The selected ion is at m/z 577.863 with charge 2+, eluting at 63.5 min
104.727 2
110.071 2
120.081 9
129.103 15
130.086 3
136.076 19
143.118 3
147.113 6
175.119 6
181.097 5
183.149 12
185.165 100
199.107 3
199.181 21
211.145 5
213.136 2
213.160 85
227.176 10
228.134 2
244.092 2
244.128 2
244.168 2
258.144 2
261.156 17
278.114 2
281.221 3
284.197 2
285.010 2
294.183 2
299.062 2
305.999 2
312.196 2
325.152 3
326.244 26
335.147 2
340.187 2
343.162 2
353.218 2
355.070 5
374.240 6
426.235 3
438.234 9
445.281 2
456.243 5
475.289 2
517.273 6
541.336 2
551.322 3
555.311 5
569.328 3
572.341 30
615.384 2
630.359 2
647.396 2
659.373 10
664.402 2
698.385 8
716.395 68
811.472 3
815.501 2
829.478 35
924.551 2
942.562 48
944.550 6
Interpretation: VILLGSPTINK
Probability: 99%
PTMs: none
Chemical formula: C53H95N13O15
Calculated mass: 1153.7071 Da
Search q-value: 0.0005
From protein: Anaerobic nitric oxide reductase flavorubredoxin (FlRd) (FlavoRb) (norV, Q18B19)
Species: Clostridioides difficile
What each peak is:
104.727 2 none
110.071 2 none
120.081 9 none
129.103 15 y1-H2O
130.086 3 y1-NH3
136.076 19 none
143.118 3 none
147.113 6 y1
175.119 6 none
181.097 5 PT-H2O internal
183.149 12 none
185.165 100 a2
199.107 3 PT internal
199.181 21 IL-CO internal
211.145 5 none
213.136 2 none
213.160 85 b2
227.176 10 IL internal
228.134 2 IN internal
244.092 2 none
244.128 2 y2-NH3
244.168 2 none
258.144 2 LGS internal
261.156 17 y2
278.114 2 none
281.221 3 none
284.197 2 LLG internal
285.010 2 none
294.183 2 none
299.062 2 none
305.999 2 none
312.196 2 none
325.152 3 none
326.244 26 b3
335.147 2 none
340.187 2 none
343.162 2 GSPT internal
353.218 2 none
355.070 5 none
374.240 6 y3
426.235 3 PTIN internal
438.234 9 none
445.281 2 none
456.243 5 none
475.289 2 y4
517.273 6 none
541.336 2 none
551.322 3 none
555.311 5 y5-NH3
569.328 3 none
572.341 30 y5
615.384 2 none
630.359 2 none
647.396 2 none
659.373 10 y6
664.402 2 none
698.385 8 y7-H2O
716.395 68 y7
811.472 3 y8-H2O
815.501 2 none
829.478 35 y8
924.551 2 y9-H2O
942.562 48 y9
944.550 6 none

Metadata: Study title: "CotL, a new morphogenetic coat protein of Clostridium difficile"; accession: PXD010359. In terms of species, the sample is from Clostridioides difficile 630. Recorded for this sample: strain: 630; material: spores; extract: total spore proteins, urea 8 M. Protease: trypsin. The instrument was Q Exactive HF, and the fragmentation method was HCD.